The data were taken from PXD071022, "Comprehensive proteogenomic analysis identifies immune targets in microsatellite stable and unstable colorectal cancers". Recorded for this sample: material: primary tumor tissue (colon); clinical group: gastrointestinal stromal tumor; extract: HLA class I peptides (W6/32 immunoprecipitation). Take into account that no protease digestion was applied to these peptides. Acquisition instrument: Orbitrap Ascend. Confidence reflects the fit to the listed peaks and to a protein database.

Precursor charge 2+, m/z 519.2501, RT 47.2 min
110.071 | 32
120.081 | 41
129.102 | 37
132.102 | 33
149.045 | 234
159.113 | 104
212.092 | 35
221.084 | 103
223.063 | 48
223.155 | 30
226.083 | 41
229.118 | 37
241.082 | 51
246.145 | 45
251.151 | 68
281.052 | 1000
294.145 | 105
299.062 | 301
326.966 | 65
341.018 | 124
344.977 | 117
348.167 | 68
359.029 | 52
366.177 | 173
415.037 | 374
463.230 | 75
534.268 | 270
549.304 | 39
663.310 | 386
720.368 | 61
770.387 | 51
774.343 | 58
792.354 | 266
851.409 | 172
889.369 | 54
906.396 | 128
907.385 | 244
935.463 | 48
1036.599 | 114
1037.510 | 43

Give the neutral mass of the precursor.
Multiplying (m/z − 1.00728) by 2 gives a neutral mass of 1036.486 Da.

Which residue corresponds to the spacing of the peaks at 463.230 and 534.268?
That is a gap of 71.038, so it matches alanine (A) (residue mass 71.037).

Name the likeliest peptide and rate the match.
HLDPAEENL (confidence 99%)

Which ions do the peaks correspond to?
110.071 -> Imm-H, 132.102 -> y1, 223.155 -> a2, 229.118 -> y2-NH3, 246.145 -> y2, 251.151 -> b2, 348.167 -> b3-H2O, 366.177 -> b3, 463.230 -> b4, 534.268 -> b5, 663.310 -> b6, 774.343 -> b7-H2O, 792.354 -> b7, 889.369 -> b8-NH3, 906.396 -> b8